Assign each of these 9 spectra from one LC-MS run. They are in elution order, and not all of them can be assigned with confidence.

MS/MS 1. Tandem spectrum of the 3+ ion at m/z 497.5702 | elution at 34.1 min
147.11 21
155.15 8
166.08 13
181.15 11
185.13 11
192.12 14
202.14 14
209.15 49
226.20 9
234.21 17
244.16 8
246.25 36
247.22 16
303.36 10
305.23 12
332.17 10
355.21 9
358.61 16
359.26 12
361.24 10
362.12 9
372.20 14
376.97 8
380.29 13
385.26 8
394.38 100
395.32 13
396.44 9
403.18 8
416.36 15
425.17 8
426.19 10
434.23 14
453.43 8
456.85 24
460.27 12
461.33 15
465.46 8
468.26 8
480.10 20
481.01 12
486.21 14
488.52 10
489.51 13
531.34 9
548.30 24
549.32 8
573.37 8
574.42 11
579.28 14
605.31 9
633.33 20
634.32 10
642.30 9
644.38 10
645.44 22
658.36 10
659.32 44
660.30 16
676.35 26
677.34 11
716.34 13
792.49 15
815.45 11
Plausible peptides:
#1 NAHGEEKENLTAR and a sodium ion in place of a proton (+21.982 Da), position not fixed by the fragments | 0.90
Matched peaks: y2 = 246.25 | b3-H2O = 305.23 | b4 = 380.29 | b7(2+) = 394.38 | y7(2+) = 416.36 | y4 = 460.27 | b5 = 531.34 | y5 = 574.42

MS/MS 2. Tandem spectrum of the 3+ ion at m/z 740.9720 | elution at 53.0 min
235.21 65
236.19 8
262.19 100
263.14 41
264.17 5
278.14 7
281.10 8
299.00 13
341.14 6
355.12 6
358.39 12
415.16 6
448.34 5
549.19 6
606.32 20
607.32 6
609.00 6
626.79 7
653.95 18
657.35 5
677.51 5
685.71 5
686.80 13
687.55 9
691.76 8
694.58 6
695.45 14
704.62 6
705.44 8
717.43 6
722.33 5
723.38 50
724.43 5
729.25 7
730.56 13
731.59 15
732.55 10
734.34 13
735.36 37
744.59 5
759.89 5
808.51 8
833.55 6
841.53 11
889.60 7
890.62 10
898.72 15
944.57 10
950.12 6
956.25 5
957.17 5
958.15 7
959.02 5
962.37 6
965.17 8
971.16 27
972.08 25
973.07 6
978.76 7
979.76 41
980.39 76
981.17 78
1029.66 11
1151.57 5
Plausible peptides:
#1 YVYNYEAESSSGVQGTADSR, carrying a calcium ion in place of two protons (+37.947 Da) at an undetermined site | 0.90
Matched peaks: a2 = 235.21 | y2 = 262.19 | y4 = 448.34 | y5 = 549.19 | y6 = 606.32 | y6 isotope = 607.32 | b11-H2O(2+) = 657.35 | y14(2+) = 695.45 | y7-NH3 = 717.43 | y7 = 734.34 | y15(2+) = 759.89 | b14(2+) = 808.51 | y8 = 833.55 | y16(2+) = 841.53 | y9 = 890.62 | y17(2+) = 898.72 | y18(2+) = 979.76 | y19(2+) = 1029.66 | y12 = 1151.57

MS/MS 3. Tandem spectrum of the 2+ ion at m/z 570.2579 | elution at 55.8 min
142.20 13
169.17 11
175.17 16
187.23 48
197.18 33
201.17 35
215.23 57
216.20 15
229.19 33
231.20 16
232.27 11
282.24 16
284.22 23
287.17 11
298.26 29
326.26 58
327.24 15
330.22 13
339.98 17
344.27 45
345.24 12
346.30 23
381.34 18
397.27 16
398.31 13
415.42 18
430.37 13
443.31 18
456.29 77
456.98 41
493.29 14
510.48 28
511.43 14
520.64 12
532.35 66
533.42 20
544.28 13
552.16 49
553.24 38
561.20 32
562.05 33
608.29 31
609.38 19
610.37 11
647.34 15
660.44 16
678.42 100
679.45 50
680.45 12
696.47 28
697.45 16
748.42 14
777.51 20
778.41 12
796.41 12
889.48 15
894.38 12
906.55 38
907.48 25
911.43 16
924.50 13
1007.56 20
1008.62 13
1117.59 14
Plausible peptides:
#1 VELEDWNGR + a sodium ion in place of a proton (+21.982 Da) (site open) | 0.90
Matched peaks: y1 = 175.17 | a2 = 201.17 | b2 = 229.19 | y3 = 346.30 | y7(2+) = 456.29 | b4 = 493.29 | y4 = 532.35 | y4 isotope = 533.42 | prec-H2O(2+) = 561.20 | b5 = 608.29 | y5 = 647.34 | y7-NH3 = 894.38 | y7 = 911.43

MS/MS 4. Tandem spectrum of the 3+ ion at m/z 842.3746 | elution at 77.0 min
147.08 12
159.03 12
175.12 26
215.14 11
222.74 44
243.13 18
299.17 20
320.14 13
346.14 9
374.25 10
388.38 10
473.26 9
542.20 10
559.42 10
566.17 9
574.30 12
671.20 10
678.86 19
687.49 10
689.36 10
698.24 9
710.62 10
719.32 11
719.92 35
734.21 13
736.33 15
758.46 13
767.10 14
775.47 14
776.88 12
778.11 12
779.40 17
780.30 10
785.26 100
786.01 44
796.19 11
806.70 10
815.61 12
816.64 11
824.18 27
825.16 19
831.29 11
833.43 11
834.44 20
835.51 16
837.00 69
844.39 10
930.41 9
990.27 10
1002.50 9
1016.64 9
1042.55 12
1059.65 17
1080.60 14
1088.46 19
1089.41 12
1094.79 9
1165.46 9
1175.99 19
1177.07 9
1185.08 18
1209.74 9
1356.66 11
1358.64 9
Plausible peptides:
#1 GDFANANNFDNTYGQVSEDLRR + a sodium ion in place of a proton (+21.982 Da) (site open) | 0.40
Matched peaks: y1 = 175.12 | y3(2+) = 222.74 | b3 = 320.14 | y6(2+) = 388.38 | y4 = 559.42 | y12(2+) = 719.32 | y19(3+) = 736.33 | y6-NH3 = 758.46 | y6 = 775.47 | y20(3+) = 785.26 | y8 = 1002.50 | y9-NH3 = 1042.55 | y9 = 1059.65 | b10 = 1088.46 | b10 isotope = 1089.41 | b21(2+) = 1175.99

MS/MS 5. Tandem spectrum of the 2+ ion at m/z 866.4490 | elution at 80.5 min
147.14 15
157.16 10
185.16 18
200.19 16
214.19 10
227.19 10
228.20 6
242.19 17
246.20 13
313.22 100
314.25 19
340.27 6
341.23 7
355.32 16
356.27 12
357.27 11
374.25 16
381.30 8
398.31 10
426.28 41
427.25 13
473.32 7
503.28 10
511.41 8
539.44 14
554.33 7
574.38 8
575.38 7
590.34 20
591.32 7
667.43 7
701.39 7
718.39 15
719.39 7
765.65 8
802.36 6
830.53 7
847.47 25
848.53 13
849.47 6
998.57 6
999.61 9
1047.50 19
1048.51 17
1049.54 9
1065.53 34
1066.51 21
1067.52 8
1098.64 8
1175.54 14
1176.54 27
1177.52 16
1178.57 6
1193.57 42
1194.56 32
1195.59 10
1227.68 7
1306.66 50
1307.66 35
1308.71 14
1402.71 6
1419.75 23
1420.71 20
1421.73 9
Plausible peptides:
#1 IAQLLQW[Dioxidation]EQSEQVK | 0.90
Modified residues: dioxidation on W7
Elemental formula: C76H122N20O26
Mass error: -0.3 ppm
Share of listed intensity explained: 70%
Bond coverage: 12 of 13
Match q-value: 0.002
Matched peaks: y1 = 147.14 | a2 = 157.16 | b2 = 185.16 | y2 = 246.20 | b3 = 313.22 | y3 = 374.25 | a4 = 398.31 | b4 = 426.28 | b4 isotope = 427.25 | y4 = 503.28 | a5 = 511.41 | b5 = 539.44 | y5 = 590.34 | y5 isotope = 591.32 | b6 = 667.43 | y6 = 718.39 | y6 isotope = 719.39 | y7-NH3 = 830.53 | y7 = 847.47 | y7 isotope = 848.53 | y8-H2O = 1047.50 | y8 = 1065.53 | y8 isotope = 1066.51 | y9-H2O = 1175.54 | y9-NH3 = 1176.54 | y9-NH3 isotope = 1177.52 | y9 = 1193.57 | y9 isotope = 1194.56 | y10 = 1306.66 | y10 isotope = 1307.66 | y11-NH3 = 1402.71 | y11 = 1419.75 | y11 isotope = 1420.71

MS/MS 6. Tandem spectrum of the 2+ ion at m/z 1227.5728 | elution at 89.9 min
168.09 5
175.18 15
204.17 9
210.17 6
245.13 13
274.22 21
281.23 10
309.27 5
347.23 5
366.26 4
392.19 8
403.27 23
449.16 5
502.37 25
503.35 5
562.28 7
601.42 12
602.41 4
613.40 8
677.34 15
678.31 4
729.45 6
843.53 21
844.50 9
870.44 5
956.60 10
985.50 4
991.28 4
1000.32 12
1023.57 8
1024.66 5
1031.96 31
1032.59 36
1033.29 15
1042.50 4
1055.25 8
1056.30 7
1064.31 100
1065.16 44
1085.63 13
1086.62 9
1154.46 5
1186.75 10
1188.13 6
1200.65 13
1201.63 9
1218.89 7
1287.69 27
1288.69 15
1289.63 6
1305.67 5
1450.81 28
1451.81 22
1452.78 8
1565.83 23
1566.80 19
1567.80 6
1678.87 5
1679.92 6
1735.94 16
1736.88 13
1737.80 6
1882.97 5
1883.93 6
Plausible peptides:
#1 AMGVPMMGLDYSDEINQVVEVR at M+1 | 0.20
#2 AMGVPMMGLDYSDEIN[Deamidated]QVVEVR | 0.10
Deamidation and a 13C precursor both add about 1 Da.
Matched peaks under the best match: y1 or a2 = 175.18 | y2 = 274.22 | y3 = 403.27 | y4 = 502.37 | y4 isotope = 503.35 | y5 = 601.42 | y5 isotope = 602.41 | y6 = 729.45 | y7 = 843.53 | y7 isotope = 844.50 | b9-H2O = 870.44 | y8 = 956.60 | b10-H2O = 985.50 | y9 = 1085.63 | y9 isotope = 1086.62 | y10 = 1200.65 | y10 isotope = 1201.63 | y11 = 1287.69 | y11 isotope = 1288.69 | y12 = 1450.81 | y12 isotope = 1451.81 | y13 = 1565.83 | y13 isotope = 1566.80 | y14 = 1678.87 | y14 isotope = 1679.92 | y15 = 1735.94 | y15 isotope = 1736.88

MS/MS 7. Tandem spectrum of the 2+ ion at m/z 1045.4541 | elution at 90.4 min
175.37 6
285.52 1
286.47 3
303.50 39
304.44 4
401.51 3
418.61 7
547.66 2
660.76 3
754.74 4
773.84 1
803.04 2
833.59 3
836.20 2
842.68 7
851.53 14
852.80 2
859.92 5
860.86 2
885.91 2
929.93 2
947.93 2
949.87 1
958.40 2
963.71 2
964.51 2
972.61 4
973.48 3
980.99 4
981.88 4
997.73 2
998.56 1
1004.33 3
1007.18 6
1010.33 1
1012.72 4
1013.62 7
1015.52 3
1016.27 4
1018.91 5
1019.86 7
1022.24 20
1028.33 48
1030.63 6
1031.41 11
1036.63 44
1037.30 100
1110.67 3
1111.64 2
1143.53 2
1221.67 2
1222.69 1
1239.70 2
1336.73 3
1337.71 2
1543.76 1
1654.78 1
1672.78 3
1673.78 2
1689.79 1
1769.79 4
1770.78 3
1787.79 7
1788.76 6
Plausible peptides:
#1 ENENVINEYSSILEDQR, carrying a calcium ion in place of two protons (+37.947 Da) at an undetermined site | 0.90
Matched peaks: y1 = 175.37 | y2-NH3 = 286.47 | y2 = 303.50 | y3-NH3 = 401.51 | y3 = 418.61 | y5 = 660.76 | b7-H2O = 833.59 | y7-H2O = 842.68 | b7 = 851.53 | prec-H2O(2+) = 1036.63 | y9 = 1110.67 | y9 isotope = 1111.64 | y10-H2O = 1221.67 | y11-NH3 = 1336.73 | y11-NH3 isotope = 1337.71 | b14 = 1672.78 | b14 isotope = 1673.78 | b15-H2O = 1769.79 | b15 = 1787.79 | b15 isotope = 1788.76

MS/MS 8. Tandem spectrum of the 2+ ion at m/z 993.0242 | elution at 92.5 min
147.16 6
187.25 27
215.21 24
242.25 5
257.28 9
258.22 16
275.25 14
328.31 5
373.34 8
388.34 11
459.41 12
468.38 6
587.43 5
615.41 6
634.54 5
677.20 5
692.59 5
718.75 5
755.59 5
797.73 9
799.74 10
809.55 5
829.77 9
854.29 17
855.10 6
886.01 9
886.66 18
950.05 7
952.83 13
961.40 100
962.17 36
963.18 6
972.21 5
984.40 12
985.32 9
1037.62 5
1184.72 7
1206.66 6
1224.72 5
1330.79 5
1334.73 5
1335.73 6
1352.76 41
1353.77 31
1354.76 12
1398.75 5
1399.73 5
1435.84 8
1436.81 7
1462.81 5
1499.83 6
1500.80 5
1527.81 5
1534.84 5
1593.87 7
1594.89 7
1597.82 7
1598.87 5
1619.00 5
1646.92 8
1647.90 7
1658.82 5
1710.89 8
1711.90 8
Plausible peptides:
#1 TILGTM[Oxidation]PAFEVSLQALQK with a sodium ion in place of a proton (+21.982 Da) (unlocalised) | 0.90
Matched peaks: y1 = 147.16 | a2 = 187.25 | b2 = 215.21 | y2-H2O = 257.28 | y2-NH3 = 258.22 | y2 = 275.25 | b3 = 328.31 | y3 = 388.34 | y4 = 459.41 | b5-H2O = 468.38 | y5 = 587.43 | b6-H2O = 615.41 | y15(2+) = 829.77 | y16(2+) = 886.01 | y8 = 886.66 | prec-H2O(2+) = 984.40 | y9 = 1037.62 | y10 = 1184.72 | y12-H2O = 1334.73 | y12-NH3 = 1335.73 | y12 = 1352.76 | y12 isotope = 1353.77 | b13 = 1398.75 | b13 isotope = 1399.73 | y13 = 1499.83 | y13 isotope = 1500.80 | b15 = 1597.82 | b15 isotope = 1598.87 | b16 = 1710.89 | b16 isotope = 1711.90

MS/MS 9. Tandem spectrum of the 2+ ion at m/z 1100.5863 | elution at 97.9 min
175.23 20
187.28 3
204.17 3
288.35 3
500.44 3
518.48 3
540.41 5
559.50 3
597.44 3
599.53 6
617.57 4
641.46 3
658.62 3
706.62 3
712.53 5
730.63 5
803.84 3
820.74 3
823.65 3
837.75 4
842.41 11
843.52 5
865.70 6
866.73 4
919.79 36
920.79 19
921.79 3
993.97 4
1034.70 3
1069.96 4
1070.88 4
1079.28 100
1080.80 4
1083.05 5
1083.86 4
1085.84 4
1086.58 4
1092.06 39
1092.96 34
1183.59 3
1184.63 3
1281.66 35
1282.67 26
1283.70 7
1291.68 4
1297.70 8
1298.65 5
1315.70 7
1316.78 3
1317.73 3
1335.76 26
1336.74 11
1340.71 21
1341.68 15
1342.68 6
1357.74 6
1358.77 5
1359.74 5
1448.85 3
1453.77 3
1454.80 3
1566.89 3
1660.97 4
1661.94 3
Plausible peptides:
#1 TLSSEVLIPGFDVNFGTILR, carrying a sodium ion in place of a proton (+21.982 Da) at an undetermined site | 0.90
Matched peaks: y1 = 175.23 | a2 = 187.28 | y2 = 288.35 | b5 = 540.41 | y5 = 559.50 | y6 = 706.62 | y7 = 820.74 | b8 = 865.70 | b8 isotope = 866.73 | y8 = 919.79 | y8 isotope = 920.79 | y9 = 1034.70 | prec-H2O(2+) = 1092.06 | b12 = 1281.66 | b12 isotope = 1282.67 | y12 = 1335.76 | y12 isotope = 1336.74 | y13 = 1448.85 | y15 = 1660.97 | y15 isotope = 1661.94

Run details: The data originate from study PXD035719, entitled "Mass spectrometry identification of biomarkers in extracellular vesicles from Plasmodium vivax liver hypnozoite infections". Conditions of this sample: material: plasma extracellular vesicles. The protease used was trypsin. The fragmentation method was HCD, and the measurements were made on Orbitrap Fusion Lumos. MS2 resolution: low (0.5 m/z tolerance).